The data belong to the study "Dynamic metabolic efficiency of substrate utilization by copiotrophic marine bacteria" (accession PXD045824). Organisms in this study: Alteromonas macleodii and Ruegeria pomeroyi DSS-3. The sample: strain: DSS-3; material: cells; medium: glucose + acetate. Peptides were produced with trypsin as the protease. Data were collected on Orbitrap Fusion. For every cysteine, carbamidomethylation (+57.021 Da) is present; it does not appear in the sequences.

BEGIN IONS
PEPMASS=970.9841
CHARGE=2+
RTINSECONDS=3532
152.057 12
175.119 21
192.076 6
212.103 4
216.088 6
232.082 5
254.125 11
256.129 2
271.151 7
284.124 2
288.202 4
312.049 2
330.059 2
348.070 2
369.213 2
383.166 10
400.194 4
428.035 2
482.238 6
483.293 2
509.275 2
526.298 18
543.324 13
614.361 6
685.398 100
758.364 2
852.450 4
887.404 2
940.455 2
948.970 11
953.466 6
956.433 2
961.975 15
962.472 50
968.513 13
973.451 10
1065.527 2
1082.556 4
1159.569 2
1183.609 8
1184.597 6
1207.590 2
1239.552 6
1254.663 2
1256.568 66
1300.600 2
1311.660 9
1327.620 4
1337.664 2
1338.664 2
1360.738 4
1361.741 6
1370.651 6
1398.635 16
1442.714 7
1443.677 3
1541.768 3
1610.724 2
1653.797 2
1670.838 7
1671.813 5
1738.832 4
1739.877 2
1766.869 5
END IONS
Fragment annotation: 175.119 y1, 212.103 int(NP), 254.125 b2-NH3, 256.129 int(PGT), 271.151 b2, 284.124 int(PAD), 288.202 y2, 369.213 int(PGTI), 383.166 b3-NH3, 400.194 b3, 482.238 b4-NH3, 526.298 y5-NH3, 543.324 y5, 614.361 y6, 685.398 y7, 758.364 b7, 956.433 b9-NH3, 961.975 precursor-H2O^2+, 962.472 precursor-NH3^2+, 968.513 y10, 973.451 b9, 1065.527 y11-NH3, 1082.556 y11, 1183.609 y12, 1239.552 b12-NH3, 1254.663 y13, 1256.568 b12, 1311.660 y14, 1327.620 b13, 1370.651 a14, 1398.635 b14, 1442.714 y15, 1541.768 y16, 1670.838 y17, 1766.869 b18
Best hit: NREVMGATNPADAAPGTIR
ID confidence: 0.99
Alternatives: none
Formula: C79H133N27O28S
Calculated monoisotopic mass: 1939.9534 Da
Explained intensity: 81%
Cleavages seen: 13 of 18
Protein's organism: Ruegeria pomeroyi
Precursor neutral mass: 1939.954 Da